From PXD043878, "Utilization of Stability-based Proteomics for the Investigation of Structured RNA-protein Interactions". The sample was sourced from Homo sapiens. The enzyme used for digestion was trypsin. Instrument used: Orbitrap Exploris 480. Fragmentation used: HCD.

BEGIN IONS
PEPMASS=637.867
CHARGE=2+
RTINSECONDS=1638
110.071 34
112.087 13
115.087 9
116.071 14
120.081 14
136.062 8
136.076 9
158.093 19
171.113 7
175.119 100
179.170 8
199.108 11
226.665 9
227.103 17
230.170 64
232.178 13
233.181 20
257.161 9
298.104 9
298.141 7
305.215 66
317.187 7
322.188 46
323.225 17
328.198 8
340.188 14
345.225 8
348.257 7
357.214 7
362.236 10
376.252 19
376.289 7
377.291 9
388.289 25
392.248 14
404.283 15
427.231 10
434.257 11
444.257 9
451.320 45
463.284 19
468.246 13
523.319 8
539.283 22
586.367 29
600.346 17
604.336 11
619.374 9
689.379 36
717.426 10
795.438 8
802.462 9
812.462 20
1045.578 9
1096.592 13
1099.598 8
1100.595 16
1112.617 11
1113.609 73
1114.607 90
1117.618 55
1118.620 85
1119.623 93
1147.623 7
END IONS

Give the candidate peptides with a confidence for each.
1. (tmtpro)-SAPELQAVR (prob. 99%)

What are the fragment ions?
immonium R-NH3 = 112.09 | y(1)-NH3 = 158.09 | y(1) = 175.12 | y(2)-NH3 = 257.16 | cleaved tag = 305.22 | y(3)-NH3 = 328.20 | y(3) = 345.23 | b(1) = 392.25 | b(2) = 463.28 | y(5) = 586.37 | b(4) = 689.38 | y(7)-NH3 = 795.44 | b(5) = 802.46 | y(7) = 812.46

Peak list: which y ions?
y1, y3, y5 and y7.

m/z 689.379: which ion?
For m/z 689.379, the assignment is b(4): the first 4 residues (SAPE), charge 1+.

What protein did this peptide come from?
Coatomer subunit epsilon (COPE, O14579), residues 77 to 85.